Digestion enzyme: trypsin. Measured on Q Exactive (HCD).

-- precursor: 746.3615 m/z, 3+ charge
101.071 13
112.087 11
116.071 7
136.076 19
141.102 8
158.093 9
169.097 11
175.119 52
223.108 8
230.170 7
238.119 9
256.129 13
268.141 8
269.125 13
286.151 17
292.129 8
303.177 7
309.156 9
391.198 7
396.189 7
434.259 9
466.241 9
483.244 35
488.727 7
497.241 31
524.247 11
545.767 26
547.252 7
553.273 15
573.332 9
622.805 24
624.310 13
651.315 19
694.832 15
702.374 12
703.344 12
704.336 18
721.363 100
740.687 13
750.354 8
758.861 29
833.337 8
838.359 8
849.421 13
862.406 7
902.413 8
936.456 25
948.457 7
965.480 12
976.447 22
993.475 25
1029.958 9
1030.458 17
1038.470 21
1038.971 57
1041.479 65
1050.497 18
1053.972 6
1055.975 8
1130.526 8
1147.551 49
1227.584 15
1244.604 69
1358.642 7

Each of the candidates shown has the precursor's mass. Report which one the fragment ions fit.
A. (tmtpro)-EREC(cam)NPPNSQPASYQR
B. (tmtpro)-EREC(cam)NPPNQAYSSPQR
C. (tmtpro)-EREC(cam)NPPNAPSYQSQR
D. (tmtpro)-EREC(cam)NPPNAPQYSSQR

Chosen: A ((tmtpro)-EREC(cam)NPPNSQPASYQR).

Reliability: 0.99
Identified fragments: 175.12: y1, 303.18: y2, 466.24: y3, 553.27: y4, 624.31: y5, 721.36: y6, 849.42: y7, 936.46: y8, 1050.50: y9, 1147.55: y10, 1244.60: y11, 622.81: y11++, 1358.64: y12, 902.41: y15++, 434.26: b1, 993.48: b5, 497.24: b5++, 545.77: b6++, 651.32: b8++, 694.83: b9++, 758.86: b10++, 158.09: y1-NH3, 286.15: y2-NH3, 704.34: y6-NH3, 1130.53: y10-NH3, 1227.58: y11-NH3, 573.33: b2-NH3, 702.37: b3-NH3, 862.41: b4-NH3, 976.45: b5-NH3, 488.73: b5-NH3++, 750.35: b10-NH3++, 965.48: a5, 740.69: prec-NH3+++, 141.10: int. PA-CO, 169.10: int. PA, 238.12: int. PAS-H2O, 256.13: int. PAS, 292.13: int. YQ, 309.16: int. NPP, 396.19: int. PPNS, 524.25: int. PPNSQ, 547.25: int. PASYQ, 101.07: imm Q, 112.09: imm R-NH3, 136.08: imm Y